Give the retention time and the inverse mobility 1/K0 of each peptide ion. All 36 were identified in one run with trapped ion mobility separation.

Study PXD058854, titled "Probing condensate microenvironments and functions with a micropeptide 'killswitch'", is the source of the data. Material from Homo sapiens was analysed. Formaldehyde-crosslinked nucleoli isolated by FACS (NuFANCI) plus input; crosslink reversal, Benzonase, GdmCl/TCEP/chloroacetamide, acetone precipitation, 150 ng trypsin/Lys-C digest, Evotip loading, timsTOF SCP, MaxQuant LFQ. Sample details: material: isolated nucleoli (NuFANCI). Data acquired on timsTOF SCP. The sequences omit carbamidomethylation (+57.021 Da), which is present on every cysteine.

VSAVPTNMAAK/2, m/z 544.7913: 19.8 min, 1/K0 0.854
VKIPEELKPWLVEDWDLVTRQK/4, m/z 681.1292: 52.8 min, 1/K0 0.951
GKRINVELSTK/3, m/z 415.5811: 15.9 min, 1/K0 0.759
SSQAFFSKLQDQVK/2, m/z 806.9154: 34.4 min, 1/K0 1.128
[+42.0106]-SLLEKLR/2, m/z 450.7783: 22.2 min, 1/K0 0.818
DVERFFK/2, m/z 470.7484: 26.4 min, 1/K0 0.818
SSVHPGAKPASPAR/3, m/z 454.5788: 12.5 min, 1/K0 0.754
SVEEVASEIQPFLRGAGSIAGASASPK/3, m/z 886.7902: 51.8 min, 1/K0 1.045
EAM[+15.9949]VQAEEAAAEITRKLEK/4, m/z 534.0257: 38.0 min, 1/K0 0.781
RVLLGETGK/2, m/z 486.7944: 15.6 min, 1/K0 0.831
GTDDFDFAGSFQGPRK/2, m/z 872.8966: 35.4 min, 1/K0 1.085
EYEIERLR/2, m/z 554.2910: 22.7 min, 1/K0 0.872
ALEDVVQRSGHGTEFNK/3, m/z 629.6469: 24.0 min, 1/K0 0.856
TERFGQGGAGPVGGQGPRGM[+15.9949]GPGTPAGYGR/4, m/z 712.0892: 21.3 min, 1/K0 0.943
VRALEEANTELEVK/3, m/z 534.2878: 26.9 min, 1/K0 0.831
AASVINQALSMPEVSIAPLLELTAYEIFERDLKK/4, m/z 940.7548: 64.0 min, 1/K0 1.111
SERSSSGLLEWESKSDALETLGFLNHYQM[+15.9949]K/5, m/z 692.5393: 49.1 min, 1/K0 0.894
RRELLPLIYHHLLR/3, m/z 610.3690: 36.8 min, 1/K0 0.903
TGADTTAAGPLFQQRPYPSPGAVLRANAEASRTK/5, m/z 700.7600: 37.4 min, 1/K0 0.951
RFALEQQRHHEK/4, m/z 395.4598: 11.2 min, 1/K0 0.683
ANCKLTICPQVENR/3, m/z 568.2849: 19.9 min, 1/K0 0.855
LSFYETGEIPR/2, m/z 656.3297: 36.6 min, 1/K0 0.960
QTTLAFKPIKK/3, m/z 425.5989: 20.6 min, 1/K0 0.753
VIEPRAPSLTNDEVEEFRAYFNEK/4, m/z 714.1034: 45.7 min, 1/K0 0.955
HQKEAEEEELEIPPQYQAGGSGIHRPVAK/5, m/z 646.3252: 26.9 min, 1/K0 0.857
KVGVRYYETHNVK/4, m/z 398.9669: 13.1 min, 1/K0 0.730
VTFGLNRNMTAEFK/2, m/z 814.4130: 36.9 min, 1/K0 1.101
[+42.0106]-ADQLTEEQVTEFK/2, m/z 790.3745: 38.6 min, 1/K0 1.059
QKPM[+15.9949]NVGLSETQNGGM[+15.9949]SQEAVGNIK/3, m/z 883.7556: 30.5 min, 1/K0 0.988
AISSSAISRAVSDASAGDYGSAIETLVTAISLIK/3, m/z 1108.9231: 64.4 min, 1/K0 1.384
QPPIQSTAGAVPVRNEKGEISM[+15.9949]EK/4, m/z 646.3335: 22.2 min, 1/K0 0.903
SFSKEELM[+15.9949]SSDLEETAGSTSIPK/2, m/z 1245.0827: 37.0 min, 1/K0 1.311
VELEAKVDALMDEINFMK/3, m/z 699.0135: 57.4 min, 1/K0 0.855
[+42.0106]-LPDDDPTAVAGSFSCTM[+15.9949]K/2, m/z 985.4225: 27.0 min, 1/K0 1.112
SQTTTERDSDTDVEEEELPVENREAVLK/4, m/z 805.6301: 30.6 min, 1/K0 0.981
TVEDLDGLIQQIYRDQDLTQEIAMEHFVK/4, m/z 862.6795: 62.0 min, 1/K0 1.051